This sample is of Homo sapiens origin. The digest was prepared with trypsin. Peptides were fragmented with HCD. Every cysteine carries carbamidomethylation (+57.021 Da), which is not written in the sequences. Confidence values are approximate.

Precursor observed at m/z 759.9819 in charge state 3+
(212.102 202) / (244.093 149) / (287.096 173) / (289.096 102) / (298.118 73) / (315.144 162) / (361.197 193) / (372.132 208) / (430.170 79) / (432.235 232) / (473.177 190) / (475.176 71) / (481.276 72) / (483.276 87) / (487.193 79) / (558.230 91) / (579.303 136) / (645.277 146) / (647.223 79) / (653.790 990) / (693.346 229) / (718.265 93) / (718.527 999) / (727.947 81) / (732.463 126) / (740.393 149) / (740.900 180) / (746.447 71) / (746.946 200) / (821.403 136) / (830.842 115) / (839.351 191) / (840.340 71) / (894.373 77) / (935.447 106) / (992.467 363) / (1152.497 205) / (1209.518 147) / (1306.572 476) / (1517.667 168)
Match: (carb)-AGDWQCPNPGCGNQNFAWR
Estimated confidence: almost certain
Modifications: carbamylation on the N-terminus; Elemental formula: C96H132N32O30S2; Cleavages seen: 14 of 18; Protein: RNA-binding protein EWS (EWSR1, Q01844); Measured neutral mass: 2276.924 Da
Ions assigned: int. PN at 212.102, b3 at 287.096, int. QC at 289.096, int. WQ at 315.144, y2 at 361.197, int. CPN at 372.132, int. DWQ at 430.170, y3 at 432.235, b4 at 473.177, int. WQC at 475.176, int. GDWQ at 487.193, y4 at 579.303, y11-NH3²⁺ at 645.277, y11²⁺ at 653.790, y5 at 693.346, y6 at 821.403, y14-NH3²⁺ at 830.842, y14²⁺ at 839.351, y7 at 935.447, y8 at 992.467, y9 at 1152.497, y10 at 1209.518, y11 at 1306.572, y13 at 1517.667